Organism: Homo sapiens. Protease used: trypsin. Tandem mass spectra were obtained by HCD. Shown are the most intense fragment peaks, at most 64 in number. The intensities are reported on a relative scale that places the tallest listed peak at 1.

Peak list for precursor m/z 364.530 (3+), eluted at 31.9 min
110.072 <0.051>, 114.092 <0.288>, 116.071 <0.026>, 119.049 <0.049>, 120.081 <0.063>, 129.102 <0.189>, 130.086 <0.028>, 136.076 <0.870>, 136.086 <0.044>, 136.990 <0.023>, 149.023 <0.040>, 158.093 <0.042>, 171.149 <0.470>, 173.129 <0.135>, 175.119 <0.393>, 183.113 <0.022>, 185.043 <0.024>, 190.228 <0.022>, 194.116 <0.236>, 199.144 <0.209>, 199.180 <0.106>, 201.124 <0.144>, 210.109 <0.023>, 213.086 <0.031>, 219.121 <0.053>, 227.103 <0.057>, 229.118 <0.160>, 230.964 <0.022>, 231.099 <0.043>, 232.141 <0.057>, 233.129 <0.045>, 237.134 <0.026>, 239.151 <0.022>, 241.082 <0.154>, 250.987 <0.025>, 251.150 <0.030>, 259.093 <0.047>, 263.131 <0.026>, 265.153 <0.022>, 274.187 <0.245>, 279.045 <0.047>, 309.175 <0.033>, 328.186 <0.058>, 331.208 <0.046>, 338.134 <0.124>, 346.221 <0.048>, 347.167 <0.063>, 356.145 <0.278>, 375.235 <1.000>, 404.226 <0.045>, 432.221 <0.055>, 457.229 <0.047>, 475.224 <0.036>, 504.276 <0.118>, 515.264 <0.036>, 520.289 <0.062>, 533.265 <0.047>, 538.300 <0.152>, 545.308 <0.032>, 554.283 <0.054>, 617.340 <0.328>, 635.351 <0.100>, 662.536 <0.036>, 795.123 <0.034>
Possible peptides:
* VVEEPYTVR (0.99)
Protein match: Clustered mitochondria protein homolog (CLUH, O75153)
Protein positions: 118-126
Species: Homo sapiens
Neutral mass: 1090.568 Da
Peaks accounted for: 175.119 = y1 | 274.187 = y2 | 375.235 = y3 | 538.300 = y4 | 635.351 = y5 | 199.144 = b2 | 328.186 = b3 | 457.229 = b4 | 554.283 = b5 | 158.093 = y1-NH3 | 520.289 = y4-H2O | 617.340 = y5-H2O | 309.175 = y5-H2O++ | 171.149 = a2 | 173.129 = internal-TV-CO | 183.113 = internal-TV-H2O | 201.124 = internal-TV | 227.103 = internal-EP | 229.118 = internal-VE | 231.099 = internal-EE-CO | 241.082 = internal-EE-H2O | 259.093 = internal-EE | 338.134 = internal-EEP-H2O | 356.145 = internal-EEP | 136.076 = Imm-Y